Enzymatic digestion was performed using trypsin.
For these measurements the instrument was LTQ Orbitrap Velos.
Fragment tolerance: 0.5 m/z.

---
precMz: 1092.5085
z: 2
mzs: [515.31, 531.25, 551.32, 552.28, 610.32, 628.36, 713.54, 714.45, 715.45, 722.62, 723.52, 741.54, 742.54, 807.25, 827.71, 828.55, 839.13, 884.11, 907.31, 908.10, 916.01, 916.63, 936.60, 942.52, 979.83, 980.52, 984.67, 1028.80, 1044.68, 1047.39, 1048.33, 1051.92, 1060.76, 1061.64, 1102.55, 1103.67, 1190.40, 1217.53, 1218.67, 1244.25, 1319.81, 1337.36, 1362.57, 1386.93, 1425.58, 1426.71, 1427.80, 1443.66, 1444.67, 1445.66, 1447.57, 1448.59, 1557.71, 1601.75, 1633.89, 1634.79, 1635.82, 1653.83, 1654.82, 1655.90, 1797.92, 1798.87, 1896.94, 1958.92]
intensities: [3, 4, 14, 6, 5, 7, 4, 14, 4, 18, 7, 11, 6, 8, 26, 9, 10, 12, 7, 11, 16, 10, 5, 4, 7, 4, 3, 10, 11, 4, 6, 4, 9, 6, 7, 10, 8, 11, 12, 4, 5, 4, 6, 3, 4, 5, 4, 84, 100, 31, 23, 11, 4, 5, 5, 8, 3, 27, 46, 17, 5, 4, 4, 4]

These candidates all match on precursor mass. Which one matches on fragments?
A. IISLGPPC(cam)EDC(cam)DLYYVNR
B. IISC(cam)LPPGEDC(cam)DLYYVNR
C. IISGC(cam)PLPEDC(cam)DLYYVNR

IISGC(cam)PLPEDC(cam)DLYYVNR, option C. b and y ions matched in the spectrum: 8 for A, 8 for B and 15 for C.

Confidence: very high
Annotated peaks: 531.25 (b5); 551.32 (y4); 552.28 (y4+i); 610.32 (b6-H2O); 628.36 (b6); 714.45 (y5); 715.45 (y5+i); 722.62 (y11^2); 741.54 (b7); 742.54 (b7+i); 827.71 (y13^2); 942.52 (y7); 1102.55 (y8); 1217.53 (y9); 1425.58 (y11-H2O); 1426.71 (y11-NH3); 1427.80 (y11-NH3+i); 1443.66 (y11); 1633.89 (b14); 1653.83 (y13)